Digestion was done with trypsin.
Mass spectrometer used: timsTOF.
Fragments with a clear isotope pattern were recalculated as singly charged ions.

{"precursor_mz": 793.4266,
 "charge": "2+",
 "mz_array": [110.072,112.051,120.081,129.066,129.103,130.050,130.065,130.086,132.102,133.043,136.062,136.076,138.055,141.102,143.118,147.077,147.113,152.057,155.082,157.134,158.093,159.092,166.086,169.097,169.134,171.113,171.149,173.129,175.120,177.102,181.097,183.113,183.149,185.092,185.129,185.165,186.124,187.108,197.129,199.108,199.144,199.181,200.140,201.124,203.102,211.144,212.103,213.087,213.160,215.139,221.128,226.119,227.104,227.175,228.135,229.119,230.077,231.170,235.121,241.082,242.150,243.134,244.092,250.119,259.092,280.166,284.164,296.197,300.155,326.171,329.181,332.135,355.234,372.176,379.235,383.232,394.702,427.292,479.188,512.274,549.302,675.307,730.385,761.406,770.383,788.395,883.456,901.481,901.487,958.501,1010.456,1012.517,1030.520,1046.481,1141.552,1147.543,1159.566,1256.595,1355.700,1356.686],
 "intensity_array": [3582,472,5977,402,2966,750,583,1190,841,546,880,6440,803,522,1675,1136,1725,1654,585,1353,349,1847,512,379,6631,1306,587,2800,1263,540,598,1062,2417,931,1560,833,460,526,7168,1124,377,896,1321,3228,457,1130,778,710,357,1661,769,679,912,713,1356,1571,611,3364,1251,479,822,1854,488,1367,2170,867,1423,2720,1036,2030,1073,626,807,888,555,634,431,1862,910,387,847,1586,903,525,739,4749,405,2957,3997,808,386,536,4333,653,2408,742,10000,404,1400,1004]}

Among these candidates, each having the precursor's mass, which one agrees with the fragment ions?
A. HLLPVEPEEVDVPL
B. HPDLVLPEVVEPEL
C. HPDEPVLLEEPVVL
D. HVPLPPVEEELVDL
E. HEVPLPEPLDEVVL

C
Matched b and y ion counts: 1 for A, 3 for B, 11 for C, 1 for D and 4 for E.

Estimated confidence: 99%
Peaks accounted for:
m/z 1159.566: b10
m/z 788.395: b7
m/z 1030.520: b9
m/z 110.072: imm(H)
m/z 231.170: y2
m/z 901.481: b8
m/z 296.197: internal-PVV
m/z 1141.552: b10-H2O
m/z 326.171: internal-EPV
m/z 427.292: y4
m/z 675.307: b6
m/z 235.121: b2
m/z 479.188: b4
m/z 372.176: internal-LEE
m/z 132.102: y1
m/z 770.383: b7-H2O
m/z 332.135: b3-H2O
m/z 1012.517: b9-H2O
m/z 394.702: b7^2+
m/z 213.160: y2-H2O